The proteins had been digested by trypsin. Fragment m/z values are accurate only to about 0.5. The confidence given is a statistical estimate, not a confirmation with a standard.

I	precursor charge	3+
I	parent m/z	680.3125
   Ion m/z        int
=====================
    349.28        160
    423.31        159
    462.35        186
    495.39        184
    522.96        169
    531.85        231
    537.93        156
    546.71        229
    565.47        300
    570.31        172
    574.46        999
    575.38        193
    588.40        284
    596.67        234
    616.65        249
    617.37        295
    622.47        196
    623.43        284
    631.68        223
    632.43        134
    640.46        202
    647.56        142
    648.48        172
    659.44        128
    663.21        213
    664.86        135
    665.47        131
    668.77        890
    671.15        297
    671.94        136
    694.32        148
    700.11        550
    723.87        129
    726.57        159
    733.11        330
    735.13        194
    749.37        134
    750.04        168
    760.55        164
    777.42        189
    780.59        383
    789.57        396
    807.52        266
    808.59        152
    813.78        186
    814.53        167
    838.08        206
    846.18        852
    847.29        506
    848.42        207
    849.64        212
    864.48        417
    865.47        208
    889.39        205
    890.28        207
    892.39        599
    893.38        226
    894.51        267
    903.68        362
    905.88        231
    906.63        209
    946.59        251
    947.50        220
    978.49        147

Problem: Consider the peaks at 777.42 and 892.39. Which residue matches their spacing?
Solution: Subtraction gives 114.97, which matches the residue mass of aspartate (D) (115.03).

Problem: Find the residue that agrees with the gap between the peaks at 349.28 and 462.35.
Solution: Measured gap 113.07 versus residue mass 113.08: a match to leucine or isoleucine (L/I).

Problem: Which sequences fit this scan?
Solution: HEFSFEDPWGMTLLDSK (confidence 99%)

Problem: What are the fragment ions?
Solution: y3 (349.28), y4 (462.35), b8++ (495.39), y10++ (574.46), b9++ (588.40), b12++ (733.11), b6 (777.42), b13-H2O++ (780.59), b13++ (789.57), y7 (807.52), y7 13C (808.59), b14++ (846.18), y8 (864.48), y8 13C (865.47), b7 (892.39), b7 13C (893.38), b15++ (903.68)

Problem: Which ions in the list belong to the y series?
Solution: y3, y4, y7, y8 and y10.

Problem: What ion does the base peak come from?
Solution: The peak at m/z 574.46 is assigned to y10++, which represents the last 10 residues (PWGMTLLDSK), charge 2+.

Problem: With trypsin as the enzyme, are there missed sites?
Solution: None.

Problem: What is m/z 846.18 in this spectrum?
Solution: The ion b14++ accounts for m/z 846.18: the first 14 residues (HEFSFEDPWGMTLL), charge 2+.